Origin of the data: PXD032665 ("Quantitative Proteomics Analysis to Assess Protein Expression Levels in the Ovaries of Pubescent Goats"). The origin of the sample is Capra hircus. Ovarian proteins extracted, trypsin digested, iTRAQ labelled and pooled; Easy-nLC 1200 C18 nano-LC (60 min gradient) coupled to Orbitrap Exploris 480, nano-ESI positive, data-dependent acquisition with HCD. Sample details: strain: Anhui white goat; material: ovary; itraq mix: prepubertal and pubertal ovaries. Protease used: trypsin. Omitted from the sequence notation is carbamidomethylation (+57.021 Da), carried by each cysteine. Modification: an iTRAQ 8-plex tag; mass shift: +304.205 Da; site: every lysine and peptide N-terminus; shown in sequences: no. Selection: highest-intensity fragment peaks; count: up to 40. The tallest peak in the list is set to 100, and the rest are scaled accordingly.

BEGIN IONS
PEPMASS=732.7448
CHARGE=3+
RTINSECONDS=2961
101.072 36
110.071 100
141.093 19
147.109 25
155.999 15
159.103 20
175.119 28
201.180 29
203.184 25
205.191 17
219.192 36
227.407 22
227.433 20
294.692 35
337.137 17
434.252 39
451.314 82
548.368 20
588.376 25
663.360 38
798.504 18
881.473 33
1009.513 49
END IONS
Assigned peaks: y1 +K (451.314) | y2 +H (588.376) | y2++ (294.692) | y4 +PL (798.504) | b1 +E (434.252) | b3 +TQ (663.360) | b5 +FA (881.473) | b6 +Q (1009.513) | imm Q (101.072) | imm H (110.071)
Possible identities:
1. ETQFAQIFEPLHK (0.99)
Precursor error: -3.4 ppm | Intensity explained: 61% | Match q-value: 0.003 | Protein: PDS5 cohesin associated factor B (PDS5B, A0A452DTN3) | Position in protein: 741-753 | Precursor neutral mass: 2195.213 Da